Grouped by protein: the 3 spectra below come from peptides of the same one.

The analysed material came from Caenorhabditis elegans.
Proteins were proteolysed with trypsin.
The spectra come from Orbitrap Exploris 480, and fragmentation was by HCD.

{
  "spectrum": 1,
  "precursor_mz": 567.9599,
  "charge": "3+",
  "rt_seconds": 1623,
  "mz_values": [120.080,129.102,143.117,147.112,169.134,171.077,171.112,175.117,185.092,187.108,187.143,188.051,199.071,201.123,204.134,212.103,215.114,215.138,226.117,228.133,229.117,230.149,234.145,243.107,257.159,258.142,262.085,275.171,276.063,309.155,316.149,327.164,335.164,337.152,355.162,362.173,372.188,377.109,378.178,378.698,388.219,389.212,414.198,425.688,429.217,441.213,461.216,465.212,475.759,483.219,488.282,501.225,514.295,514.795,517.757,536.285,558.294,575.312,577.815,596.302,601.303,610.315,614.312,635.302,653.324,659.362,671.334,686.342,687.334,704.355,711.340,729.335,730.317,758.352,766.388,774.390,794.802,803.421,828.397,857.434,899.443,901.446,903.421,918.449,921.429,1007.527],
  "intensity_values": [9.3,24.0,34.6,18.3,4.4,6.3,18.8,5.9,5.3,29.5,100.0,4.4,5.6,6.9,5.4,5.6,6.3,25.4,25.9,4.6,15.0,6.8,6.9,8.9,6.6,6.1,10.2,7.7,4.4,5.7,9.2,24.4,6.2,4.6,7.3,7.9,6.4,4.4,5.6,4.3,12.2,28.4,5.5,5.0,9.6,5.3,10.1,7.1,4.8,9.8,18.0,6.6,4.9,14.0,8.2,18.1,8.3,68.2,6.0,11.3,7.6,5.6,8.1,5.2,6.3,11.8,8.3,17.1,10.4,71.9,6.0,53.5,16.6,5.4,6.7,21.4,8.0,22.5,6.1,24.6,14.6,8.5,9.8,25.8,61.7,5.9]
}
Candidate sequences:
* VAPQTSSIDVESVNQK, probability 99%
Assigned peaks: y1-18 129.10, a2 143.12, y1 147.11, b2 171.11, y2-18 257.16, y2-17 258.14, y2 275.17, internal PQT-18 309.16, internal SID 316.15, internal PQT 327.16, y3-17 372.19, y3 389.21, internal PQTS 414.20, y4 488.28, internal PQTSS 501.23, y5 575.31, internal PQTSSI 614.31, b7-18 653.32, b7 671.33, y6-18 686.34, y6-17 687.33, y6 704.36, y14^2+ 766.39, y7 803.42, b9 899.44, y8 918.45

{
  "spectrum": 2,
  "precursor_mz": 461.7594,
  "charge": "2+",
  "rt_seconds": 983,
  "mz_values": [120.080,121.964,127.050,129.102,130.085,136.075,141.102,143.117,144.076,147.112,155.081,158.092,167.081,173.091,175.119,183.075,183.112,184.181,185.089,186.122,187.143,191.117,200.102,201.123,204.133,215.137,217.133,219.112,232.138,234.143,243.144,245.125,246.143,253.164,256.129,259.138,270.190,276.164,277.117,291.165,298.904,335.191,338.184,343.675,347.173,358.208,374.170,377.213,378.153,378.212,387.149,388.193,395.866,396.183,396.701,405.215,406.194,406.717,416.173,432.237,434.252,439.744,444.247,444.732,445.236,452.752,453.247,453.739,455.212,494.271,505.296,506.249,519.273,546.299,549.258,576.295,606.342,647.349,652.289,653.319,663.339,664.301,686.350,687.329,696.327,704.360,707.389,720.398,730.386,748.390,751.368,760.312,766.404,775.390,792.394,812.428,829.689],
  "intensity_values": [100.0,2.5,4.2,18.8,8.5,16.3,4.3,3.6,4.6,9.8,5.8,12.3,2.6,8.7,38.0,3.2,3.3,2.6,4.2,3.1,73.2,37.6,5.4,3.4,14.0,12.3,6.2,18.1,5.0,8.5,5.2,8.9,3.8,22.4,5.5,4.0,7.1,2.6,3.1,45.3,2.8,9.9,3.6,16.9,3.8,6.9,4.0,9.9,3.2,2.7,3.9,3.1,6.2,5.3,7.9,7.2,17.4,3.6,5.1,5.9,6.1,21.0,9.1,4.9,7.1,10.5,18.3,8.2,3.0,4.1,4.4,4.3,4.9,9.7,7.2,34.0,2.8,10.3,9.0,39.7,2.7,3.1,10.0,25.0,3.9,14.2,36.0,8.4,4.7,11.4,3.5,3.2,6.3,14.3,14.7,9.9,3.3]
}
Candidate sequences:
* IRFETTR, probability 99%
Assigned peaks: imm. F 120.08, y1-17 158.09, y1 175.12, b2-17 253.16, y2-17 259.14, b2 270.19, y2 276.16, y3 377.21, y6-17^2+ 396.70, y6^2+ 405.22, precursor-18^2+ 452.75, precursor-17^2+ 453.25, y4 506.25, b4 546.30, b5 647.35, y5 653.32, a6 720.40, b6-18 730.39, b6 748.39, y6-17 792.39

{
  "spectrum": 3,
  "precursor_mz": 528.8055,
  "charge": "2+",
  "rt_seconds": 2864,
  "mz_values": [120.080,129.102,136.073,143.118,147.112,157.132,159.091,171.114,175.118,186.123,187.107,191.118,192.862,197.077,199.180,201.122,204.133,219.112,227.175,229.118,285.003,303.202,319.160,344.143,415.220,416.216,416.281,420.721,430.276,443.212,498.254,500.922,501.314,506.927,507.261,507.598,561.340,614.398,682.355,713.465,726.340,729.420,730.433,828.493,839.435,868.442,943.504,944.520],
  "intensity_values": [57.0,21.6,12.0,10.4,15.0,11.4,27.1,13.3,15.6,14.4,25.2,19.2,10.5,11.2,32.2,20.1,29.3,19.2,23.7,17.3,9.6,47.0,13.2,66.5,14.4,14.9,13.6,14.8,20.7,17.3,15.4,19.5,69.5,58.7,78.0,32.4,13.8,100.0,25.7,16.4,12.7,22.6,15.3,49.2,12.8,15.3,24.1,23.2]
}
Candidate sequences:
* LDDVIAALAR, probability 99%
Assigned peaks: y1 175.12, a2 201.12, b2 229.12, b3 344.14, a4 415.22, y4 430.28, b4 443.21, y5 501.31, y6 614.40, y7 713.47, y8 828.49

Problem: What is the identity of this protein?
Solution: FHA domain-containing protein (edc-4, A0A8S4QCB9).

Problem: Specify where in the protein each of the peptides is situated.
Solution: IRFETTR (339-345), VAPQTSSIDVESVNQK (514-529), LDDVIAALAR (530-539).

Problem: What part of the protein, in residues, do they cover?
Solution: 33 of its 845 residues (4%).